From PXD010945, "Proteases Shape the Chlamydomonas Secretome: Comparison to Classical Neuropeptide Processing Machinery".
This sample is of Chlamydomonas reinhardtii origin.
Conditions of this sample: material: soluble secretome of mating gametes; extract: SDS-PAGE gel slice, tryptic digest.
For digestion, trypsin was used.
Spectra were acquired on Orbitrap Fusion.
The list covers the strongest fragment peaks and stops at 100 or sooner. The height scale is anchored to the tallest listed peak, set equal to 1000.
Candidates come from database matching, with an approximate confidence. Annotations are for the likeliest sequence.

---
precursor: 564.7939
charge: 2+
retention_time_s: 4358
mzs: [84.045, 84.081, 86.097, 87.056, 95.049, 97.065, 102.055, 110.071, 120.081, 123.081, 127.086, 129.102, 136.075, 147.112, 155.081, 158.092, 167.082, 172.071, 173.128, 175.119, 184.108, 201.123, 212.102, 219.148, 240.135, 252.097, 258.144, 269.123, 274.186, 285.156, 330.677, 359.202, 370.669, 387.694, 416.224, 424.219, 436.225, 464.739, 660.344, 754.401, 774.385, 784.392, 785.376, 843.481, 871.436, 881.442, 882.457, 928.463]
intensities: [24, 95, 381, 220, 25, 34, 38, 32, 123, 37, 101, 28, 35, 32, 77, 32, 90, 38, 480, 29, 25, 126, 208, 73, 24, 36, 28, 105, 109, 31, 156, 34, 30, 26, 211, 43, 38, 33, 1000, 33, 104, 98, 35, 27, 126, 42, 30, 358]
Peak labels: {"660.344": "y6", "173.128": "a2", "86.097": "imm(L/I)", "928.463": "y9", "87.056": "imm(N)", "416.224": "y4", "212.102": "int(PN)", "330.677": "y6++", "201.123": "b2", "871.436": "y8", "120.081": "imm(F)", "269.123": "int(GPN)", "774.385": "y7", "127.086": "int(GP-CO)", "155.081": "int(GP)", "436.225": "y8++", "359.202": "y3", "464.739": "y9++", "158.092": "y1-NH3", "175.119": "y1", "258.144": "b3", "387.694": "y7++", "184.108": "int(PN-CO)", "240.135": "b3-H2O"}
Potential peptides:
- SLGPNPFGPSR (99%)
Modifications: none
Formula: C50H77N15O15
Calculated monoisotopic mass: 1127.5724 Da
Precursor mass error: +0.8 ppm